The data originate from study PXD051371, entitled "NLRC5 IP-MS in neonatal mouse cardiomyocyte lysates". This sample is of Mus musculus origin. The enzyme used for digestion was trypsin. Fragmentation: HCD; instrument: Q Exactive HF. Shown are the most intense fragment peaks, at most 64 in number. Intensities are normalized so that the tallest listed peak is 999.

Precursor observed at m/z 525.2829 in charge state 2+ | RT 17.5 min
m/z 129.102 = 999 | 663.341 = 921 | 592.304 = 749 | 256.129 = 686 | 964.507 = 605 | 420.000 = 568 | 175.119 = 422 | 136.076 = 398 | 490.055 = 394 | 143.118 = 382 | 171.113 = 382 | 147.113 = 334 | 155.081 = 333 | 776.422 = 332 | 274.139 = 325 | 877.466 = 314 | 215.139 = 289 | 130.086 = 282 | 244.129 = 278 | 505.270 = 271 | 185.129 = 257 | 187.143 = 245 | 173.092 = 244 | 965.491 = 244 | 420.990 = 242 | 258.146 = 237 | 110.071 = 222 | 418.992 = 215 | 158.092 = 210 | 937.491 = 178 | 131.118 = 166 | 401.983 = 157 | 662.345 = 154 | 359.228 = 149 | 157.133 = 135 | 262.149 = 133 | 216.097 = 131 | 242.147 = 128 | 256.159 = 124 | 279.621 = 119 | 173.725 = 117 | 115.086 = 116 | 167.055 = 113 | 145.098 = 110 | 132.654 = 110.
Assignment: ATTLADKSSR
Est. probability: 65%
Could also be: ATLTADKSSR (prob. 10%)
These differ by one swap of neighbours.
Peak identities for the leading candidate: 145.098 (a2) | 155.081 (b2-H2O) | 158.092 (y1-NH3) | 173.092 (b2) | 175.119 (y1) | 256.129 (b3-H2O) | 262.149 (y2) | 274.139 (b3) | 592.304 (y5) | 663.341 (y6) | 776.422 (y7) | 877.466 (y8)